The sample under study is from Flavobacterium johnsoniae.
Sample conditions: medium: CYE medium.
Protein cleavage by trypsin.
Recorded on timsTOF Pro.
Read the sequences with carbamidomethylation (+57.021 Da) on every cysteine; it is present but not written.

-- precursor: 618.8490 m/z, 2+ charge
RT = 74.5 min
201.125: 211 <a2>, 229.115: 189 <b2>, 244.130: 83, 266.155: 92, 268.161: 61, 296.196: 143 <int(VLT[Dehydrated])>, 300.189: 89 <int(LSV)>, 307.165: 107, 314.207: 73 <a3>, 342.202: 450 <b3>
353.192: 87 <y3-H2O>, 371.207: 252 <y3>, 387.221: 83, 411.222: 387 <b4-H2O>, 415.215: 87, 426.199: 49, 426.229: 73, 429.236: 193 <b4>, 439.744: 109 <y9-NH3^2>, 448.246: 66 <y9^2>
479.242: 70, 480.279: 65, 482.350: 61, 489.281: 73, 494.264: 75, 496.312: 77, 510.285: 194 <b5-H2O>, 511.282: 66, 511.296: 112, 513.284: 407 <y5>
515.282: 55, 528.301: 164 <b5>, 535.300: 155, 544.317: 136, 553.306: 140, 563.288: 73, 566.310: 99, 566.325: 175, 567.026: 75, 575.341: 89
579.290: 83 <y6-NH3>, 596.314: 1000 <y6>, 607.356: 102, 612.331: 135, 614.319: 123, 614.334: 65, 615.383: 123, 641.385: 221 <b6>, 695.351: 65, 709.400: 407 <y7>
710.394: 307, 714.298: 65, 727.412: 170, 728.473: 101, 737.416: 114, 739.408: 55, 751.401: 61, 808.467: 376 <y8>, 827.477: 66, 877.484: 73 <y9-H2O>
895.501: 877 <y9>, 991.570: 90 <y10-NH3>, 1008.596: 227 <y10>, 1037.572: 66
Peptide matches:
* DLLSVLT[Dehydrated]AASHK (fairly high)
Mods: dehydration on T7
Chemical formula: C55H93N15O17
Theoretical neutral mass: 1235.6874 Da
Precursor mass error: -3.2 ppm
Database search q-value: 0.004
Organism: Flavobacterium johnsoniae
Measured neutral mass: 1235.683 Da